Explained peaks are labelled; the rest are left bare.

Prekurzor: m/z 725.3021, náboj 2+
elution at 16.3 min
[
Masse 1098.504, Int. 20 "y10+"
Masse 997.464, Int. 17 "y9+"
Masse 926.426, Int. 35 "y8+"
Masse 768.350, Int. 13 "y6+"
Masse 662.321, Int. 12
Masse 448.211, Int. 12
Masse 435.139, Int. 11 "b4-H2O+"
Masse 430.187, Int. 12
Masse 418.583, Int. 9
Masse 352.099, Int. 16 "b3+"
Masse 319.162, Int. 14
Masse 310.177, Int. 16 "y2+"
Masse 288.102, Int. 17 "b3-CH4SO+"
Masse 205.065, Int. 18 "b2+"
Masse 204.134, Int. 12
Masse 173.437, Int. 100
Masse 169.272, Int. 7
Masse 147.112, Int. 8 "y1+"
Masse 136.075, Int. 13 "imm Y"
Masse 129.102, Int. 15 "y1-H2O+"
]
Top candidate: M[Oxidation]GM[Oxidation]TAGTSQNEYK (99%)
Modified residues: oxidation on M1 and oxidation on M3 | Error: -1.1 ppm | Share of listed intensity explained: 53% | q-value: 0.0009 | Source protein: Sialic acid-binding periplasmic protein SiaP (siaP, D5RBC6) | Taxon: Fusobacterium nucleatum | Observed mass: 1448.590 Da

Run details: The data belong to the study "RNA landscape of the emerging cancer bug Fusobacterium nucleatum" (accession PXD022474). In terms of species, the sample is from Fusobacterium nucleatum subsp. nucleatum ATCC 23726. Sample conditions: strain: ATCC 23726. Protein digestion was performed with trypsin. Fragmentation: HCD; instrument: Orbitrap Fusion.